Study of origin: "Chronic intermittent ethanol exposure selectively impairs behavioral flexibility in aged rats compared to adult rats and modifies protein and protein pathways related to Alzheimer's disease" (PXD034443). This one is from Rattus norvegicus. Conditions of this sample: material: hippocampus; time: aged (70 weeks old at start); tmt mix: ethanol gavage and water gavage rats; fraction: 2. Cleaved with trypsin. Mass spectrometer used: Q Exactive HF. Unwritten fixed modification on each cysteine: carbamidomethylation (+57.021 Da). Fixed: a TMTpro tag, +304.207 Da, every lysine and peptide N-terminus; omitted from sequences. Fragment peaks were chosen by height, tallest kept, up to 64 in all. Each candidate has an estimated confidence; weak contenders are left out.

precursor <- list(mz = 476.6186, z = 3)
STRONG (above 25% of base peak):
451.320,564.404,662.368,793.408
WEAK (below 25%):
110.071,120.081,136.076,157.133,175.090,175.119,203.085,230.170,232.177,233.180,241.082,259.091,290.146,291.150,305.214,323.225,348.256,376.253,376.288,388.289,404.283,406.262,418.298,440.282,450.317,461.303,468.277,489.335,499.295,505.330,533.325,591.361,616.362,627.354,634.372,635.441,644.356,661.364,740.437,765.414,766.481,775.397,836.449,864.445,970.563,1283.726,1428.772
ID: VEEMAIK 65% or VEEMALK 35%
Peaks accounted for (first sequence):
175.090	internal-MA-CO
203.085	internal-MA
241.082	internal-EE-H2O
259.091	internal-EE
305.214	intact tag
376.288	a1
404.283	b1
451.320	y1
505.330	a2
533.325	b2
564.404	y2
634.372	a3
635.441	y3
644.356	b3-H2O
662.368	b3
765.414	a4
766.481	y4
775.397	b4-H2O
793.408	b4
836.449	a5
864.445	b5